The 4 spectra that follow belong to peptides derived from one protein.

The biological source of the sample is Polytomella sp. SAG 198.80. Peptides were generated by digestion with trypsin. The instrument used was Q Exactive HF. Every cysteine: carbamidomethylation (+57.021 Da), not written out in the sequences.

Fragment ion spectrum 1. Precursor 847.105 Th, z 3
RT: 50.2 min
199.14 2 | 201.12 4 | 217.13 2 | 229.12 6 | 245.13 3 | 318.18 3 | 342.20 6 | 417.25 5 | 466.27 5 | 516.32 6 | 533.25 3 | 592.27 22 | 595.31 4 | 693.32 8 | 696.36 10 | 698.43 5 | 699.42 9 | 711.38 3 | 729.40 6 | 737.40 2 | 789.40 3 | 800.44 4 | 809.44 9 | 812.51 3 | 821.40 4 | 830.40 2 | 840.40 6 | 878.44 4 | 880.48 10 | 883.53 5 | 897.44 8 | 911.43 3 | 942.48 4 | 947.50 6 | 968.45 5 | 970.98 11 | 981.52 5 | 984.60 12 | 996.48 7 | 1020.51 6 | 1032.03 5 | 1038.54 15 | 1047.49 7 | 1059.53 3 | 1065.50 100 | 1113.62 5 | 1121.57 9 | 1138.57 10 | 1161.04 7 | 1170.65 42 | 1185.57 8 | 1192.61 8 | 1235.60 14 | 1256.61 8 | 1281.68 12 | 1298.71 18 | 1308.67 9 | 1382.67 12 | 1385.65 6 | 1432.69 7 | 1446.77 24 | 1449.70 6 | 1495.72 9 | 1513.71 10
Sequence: DLLASVGELKQEAM(ox)GTALTEYGVK
Probability correct: 0.99
Assigned peaks: y4 (466.27), y5 (595.31), y6 (696.36), y7 (809.44), y8 (880.48), y9 (981.52), y10 (1038.54), y11 (1185.57), y12 (1256.61), y13 (1385.65), y13^2+ (693.32), y14 (1513.71), y15^2+ (821.40), y17^2+ (942.48), y18^2+ (970.98), y19^2+ (1020.51), b2 (229.12), b3 (342.20), b16^2+ (830.40), y11-CH4SO (1121.57), y12-CH4SO (1192.61), y14-CH4SO (1449.70), y14-H2O (1495.72), y15-CH4SO^2+ (789.40), b22-H2O^2+ (1138.57), a2 (201.12)

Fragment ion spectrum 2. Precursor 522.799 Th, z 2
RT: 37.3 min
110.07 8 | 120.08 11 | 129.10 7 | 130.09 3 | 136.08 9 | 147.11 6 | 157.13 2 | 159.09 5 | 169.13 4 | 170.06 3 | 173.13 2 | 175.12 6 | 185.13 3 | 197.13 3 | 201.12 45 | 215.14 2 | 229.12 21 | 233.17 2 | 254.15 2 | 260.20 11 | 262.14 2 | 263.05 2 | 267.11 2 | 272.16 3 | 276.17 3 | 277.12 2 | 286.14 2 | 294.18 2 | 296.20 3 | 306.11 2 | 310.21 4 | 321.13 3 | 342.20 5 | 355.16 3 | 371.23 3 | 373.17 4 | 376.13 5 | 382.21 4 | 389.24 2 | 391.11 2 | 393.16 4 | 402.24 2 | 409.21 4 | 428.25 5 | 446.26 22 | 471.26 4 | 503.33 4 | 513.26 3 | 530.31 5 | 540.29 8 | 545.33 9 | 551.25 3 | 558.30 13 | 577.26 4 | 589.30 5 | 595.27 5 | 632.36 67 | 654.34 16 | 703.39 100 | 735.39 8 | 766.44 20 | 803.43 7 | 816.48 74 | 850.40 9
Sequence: DLLASVGELK
Probability correct: 0.99
Assigned peaks: y1 (147.11), y2 (260.20), y3 (389.24), y4 (446.26), y5 (545.33), y6 (632.36), y7 (703.39), y8 (816.48), b2 (229.12), b3 (342.20), y1-H2O (129.10), y1-NH3 (130.09), y3-H2O (371.23), y4-H2O (428.25), a2 (201.12), internal-LA-CO (157.13), internal-LA (185.13), internal-VGE (286.14), internal-SVGE (373.17)

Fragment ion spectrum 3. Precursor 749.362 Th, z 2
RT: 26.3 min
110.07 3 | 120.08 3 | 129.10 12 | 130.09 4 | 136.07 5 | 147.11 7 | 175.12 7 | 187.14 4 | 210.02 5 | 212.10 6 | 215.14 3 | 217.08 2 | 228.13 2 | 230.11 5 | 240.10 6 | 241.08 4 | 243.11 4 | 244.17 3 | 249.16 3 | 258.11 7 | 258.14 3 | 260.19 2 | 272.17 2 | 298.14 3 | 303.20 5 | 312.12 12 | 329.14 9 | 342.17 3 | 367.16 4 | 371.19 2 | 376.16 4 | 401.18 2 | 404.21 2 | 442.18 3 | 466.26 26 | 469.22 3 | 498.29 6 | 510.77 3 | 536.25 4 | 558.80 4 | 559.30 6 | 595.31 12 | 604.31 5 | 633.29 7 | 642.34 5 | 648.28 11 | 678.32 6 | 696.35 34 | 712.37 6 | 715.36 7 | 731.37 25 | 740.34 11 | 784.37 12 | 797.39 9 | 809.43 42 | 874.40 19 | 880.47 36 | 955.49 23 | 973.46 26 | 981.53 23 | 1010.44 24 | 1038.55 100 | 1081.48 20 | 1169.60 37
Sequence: QEAMGTALTEYGVK
Probability correct: 0.99
Assigned peaks: y1 (147.11), y3 (303.20), y4 (466.26), y5 (595.31), y6 (696.35), y7 (809.43), y8 (880.47), y9 (981.53), y10 (1038.55), y11 (1169.60), b2 (258.11), b3 (329.14), y1-H2O (129.10), y1-NH3 (130.09), y10-H2O^2+ (510.77), b2-H2O (240.10), b2-NH3 (241.08), b3-NH3 (312.12), b4-H2O (442.18), b8-H2O (784.37), a2 (230.11), internal-LT-CO (187.14), internal-LT (215.14), immonium Y (136.07)

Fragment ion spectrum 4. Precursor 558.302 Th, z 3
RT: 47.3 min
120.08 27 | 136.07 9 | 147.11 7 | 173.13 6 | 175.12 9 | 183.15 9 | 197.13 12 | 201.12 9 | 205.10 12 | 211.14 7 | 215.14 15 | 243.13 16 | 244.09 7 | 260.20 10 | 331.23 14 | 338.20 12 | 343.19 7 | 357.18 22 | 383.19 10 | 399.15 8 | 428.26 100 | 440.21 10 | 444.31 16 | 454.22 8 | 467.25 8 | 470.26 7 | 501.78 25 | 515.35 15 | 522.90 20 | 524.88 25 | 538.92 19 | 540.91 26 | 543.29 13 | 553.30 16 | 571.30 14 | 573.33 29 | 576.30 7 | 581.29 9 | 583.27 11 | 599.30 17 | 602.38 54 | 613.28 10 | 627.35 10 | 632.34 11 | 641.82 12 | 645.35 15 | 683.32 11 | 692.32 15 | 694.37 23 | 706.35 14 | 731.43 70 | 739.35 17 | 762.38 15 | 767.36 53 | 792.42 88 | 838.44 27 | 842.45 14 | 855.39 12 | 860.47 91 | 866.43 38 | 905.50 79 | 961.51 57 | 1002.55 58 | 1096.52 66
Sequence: ELLENLTEESALALK
Probability correct: 0.99
Assigned peaks: y1 (147.11), y2 (260.20), y3 (331.23), y4 (444.31), y5 (515.35), y6 (602.38), y7 (731.43), y8 (860.47), y9 (961.51), b2 (243.13), b5 (599.30), y8-H2O (842.45), b3-H2O (338.20), b4-H2O (467.25), b5-H2O (581.29), b6-H2O (694.37), a2 (215.14), a5 (571.30), internal-SALA (343.19), internal-LEN (357.18)

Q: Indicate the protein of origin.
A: glycine--tRNA ligase (PPAR00522_LOCUS5943, A0A7S0YAM2, Polytomella parva).

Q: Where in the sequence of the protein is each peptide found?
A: DLLASVGELK (199-208), DLLASVGELKQEAMGTALTEYGVK (199-222), QEAMGTALTEYGVK (209-222), ELLENLTEESALALK (475-489).

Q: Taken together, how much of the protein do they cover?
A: In residues: 39 of 505, or 8%.